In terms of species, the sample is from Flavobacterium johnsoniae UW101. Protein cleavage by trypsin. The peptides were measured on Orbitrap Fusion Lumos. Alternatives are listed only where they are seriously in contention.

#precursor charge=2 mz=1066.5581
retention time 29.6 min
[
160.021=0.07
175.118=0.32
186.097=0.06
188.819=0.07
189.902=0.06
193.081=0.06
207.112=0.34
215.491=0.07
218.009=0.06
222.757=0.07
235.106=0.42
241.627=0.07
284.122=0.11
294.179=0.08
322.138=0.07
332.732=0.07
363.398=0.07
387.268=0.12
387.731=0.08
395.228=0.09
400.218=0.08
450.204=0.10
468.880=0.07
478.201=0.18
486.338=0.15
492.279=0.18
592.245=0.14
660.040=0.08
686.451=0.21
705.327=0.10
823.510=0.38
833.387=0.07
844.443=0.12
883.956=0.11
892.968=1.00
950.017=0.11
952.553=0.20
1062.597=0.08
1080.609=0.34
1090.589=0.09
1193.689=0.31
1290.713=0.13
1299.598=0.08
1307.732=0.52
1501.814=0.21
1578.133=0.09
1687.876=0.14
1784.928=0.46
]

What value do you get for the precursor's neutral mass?
Taking the proton mass 1.00728 off the m/z and then multiplying by 2 gives 2131.102 Da.

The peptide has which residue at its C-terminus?
Residue: arginine (R).

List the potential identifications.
{"AYIPGEGHNLQEHSIVLVR": "secure"}

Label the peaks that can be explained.
175.118 -> y1; 207.112 -> a2; 235.106 -> b2; 284.122 -> internal PGE; 387.268 -> y3; 478.201 -> internal PGEGH; 486.338 -> y4; 592.245 -> internal PGEGHN; 686.451 -> y6; 823.510 -> y7; 844.443 -> y15^2; 883.956 -> y16-H2O^2; 892.968 -> y16^2; 952.553 -> y8; 1062.597 -> y9-H2O; 1080.609 -> y9; 1193.689 -> y10; 1290.713 -> y11-NH3; 1307.732 -> y11; 1501.814 -> y13; 1687.876 -> y15; 1784.928 -> y16

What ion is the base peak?
Ion y16^2 is the peak at m/z 892.968: the last 16 residues (PGEGHNLQEHSIVLVR), charge 2+.

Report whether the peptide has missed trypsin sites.
No missed cleavages.

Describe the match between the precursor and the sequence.
The error is -7.4 ppm relative to the theoretical m/z of 1066.5660.